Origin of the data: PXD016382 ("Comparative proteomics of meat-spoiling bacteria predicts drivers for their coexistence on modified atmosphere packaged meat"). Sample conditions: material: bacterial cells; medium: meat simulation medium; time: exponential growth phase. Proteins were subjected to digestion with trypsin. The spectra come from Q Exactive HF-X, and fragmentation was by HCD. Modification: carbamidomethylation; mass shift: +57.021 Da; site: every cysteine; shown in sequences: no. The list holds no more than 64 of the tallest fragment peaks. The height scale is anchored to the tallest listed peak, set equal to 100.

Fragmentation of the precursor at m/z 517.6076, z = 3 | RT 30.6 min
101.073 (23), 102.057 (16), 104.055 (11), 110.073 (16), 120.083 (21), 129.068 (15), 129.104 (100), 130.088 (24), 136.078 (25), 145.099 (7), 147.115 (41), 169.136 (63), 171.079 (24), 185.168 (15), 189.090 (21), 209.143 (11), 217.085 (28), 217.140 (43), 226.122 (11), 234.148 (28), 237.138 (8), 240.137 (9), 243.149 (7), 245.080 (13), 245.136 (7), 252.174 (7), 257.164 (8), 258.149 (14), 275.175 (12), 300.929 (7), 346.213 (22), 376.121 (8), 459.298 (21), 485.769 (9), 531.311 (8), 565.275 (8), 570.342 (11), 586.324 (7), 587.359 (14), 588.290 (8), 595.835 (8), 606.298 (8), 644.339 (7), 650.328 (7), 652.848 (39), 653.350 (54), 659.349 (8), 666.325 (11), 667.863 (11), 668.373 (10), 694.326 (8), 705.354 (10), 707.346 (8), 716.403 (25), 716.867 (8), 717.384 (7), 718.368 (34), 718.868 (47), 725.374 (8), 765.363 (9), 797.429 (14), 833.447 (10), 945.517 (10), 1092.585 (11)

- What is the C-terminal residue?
  K, that is, lysine.

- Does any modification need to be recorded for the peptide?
  No, none.

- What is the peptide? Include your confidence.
  TDNKFTQEQLAQK
P(correct): 99%

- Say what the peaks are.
    147.12 y1
  275.18 y2
  346.21 y3
  459.30 y4
  587.36 y5
  716.40 y6
  945.52 y8
  1092.59 y9
  667.86 y11²⁺
  725.37 y12²⁺
  217.09 b2
  606.30 b5
  707.35 b6
  129.10 y1-H2O
  130.09 y1-NH3
  257.16 y2-H2O
  258.15 y2-NH3
  659.35 y11-NH3²⁺
  716.87 y12-NH3²⁺
  588.29 b5-H2O
  189.09 a2
  101.07 imm(Q)
  102.06 imm(E)
  120.08 imm(F)

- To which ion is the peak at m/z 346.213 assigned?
  m/z 346.213 is assigned as y3, that is, the last 3 residues (AQK), charge 1+.

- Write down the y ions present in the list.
  y1, y2, y3, y4, y5, y6, y8, y9, y11 and y12.

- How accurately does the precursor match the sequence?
  theoretical_mz=517.5985; error=+17.6 ppm.

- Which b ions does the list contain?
  b2, b5 and b6.